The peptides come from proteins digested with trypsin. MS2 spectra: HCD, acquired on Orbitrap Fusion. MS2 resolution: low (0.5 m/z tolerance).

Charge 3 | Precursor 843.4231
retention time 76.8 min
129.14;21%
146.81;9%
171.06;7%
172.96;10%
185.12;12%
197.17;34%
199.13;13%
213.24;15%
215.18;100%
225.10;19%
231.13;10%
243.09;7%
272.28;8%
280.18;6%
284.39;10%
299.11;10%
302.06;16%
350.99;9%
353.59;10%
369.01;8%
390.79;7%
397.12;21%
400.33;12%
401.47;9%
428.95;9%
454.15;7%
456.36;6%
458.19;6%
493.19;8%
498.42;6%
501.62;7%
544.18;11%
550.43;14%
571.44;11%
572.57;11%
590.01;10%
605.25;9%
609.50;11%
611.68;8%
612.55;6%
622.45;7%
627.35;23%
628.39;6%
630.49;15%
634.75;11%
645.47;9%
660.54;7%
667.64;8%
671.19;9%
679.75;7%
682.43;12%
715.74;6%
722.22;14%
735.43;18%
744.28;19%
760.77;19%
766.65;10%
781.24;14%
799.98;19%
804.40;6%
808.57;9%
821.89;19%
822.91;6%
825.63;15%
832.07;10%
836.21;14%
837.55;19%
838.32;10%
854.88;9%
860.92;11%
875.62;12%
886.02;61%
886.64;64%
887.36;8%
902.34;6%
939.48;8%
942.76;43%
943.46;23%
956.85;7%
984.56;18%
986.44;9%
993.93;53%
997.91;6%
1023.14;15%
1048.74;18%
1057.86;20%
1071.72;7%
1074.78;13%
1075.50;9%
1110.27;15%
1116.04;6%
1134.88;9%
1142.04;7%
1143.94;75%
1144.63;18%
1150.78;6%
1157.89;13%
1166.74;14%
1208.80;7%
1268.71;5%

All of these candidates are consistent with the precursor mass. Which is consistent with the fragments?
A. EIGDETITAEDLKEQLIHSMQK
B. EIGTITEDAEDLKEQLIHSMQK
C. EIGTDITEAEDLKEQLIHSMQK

Final answer: A, EIGDETITAEDLKEQLIHSMQK.

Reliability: 0.99
Marked peaks:
m/z 493.19: y4
m/z 630.49: y5
m/z 428.95: y7++
m/z 984.56: y8
m/z 735.43: y12++
m/z 799.98: y13++
m/z 886.02: y15++
m/z 942.76: y16++
m/z 1057.86: y18++
m/z 1143.94: y20++
m/z 243.09: b2
m/z 544.18: b5
m/z 645.47: b6
m/z 129.14: y1-H2O
m/z 225.10: b2-H2O
m/z 397.12: b4-H2O
m/z 627.35: b6-H2O
m/z 215.18: a2
m/z 272.28: a3
m/z 628.39: b6-H2O iso1